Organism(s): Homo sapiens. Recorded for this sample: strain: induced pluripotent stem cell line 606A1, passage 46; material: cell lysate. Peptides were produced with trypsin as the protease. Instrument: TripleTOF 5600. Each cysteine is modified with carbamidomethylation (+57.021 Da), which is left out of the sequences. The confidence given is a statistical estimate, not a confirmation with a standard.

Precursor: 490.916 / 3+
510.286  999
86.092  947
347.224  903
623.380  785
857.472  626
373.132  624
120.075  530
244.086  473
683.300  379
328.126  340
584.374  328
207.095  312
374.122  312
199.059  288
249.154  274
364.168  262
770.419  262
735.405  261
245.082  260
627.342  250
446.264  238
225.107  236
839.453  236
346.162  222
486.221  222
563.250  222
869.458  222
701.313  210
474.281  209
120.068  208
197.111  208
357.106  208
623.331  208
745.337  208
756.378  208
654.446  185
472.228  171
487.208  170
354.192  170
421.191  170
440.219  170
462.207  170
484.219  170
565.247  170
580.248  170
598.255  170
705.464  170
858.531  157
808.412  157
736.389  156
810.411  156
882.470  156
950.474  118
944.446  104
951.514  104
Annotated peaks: y3 +SLK 347.224, y4 +Y 510.286, y5 +I 623.380, y7 +SF 857.472, b3 +NEE 373.132, b4 +I 486.221, b6 +QS 701.313, y7-H2O 839.453, b6-H2O 683.300, b8-NH3 944.446
Best candidate: NEEIQSFIYSLK (99%)
Calculated monoisotopic mass: 1469.7402 Da | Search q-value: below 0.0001 | From protein: Fibronectin type III and SPRY domain-containing protein 1 (FSD1, Q9BTV5) | Location: 19-30 | Observed mass: 1469.726 Da | Residues the ladder does not order: N1-E3, S10-K12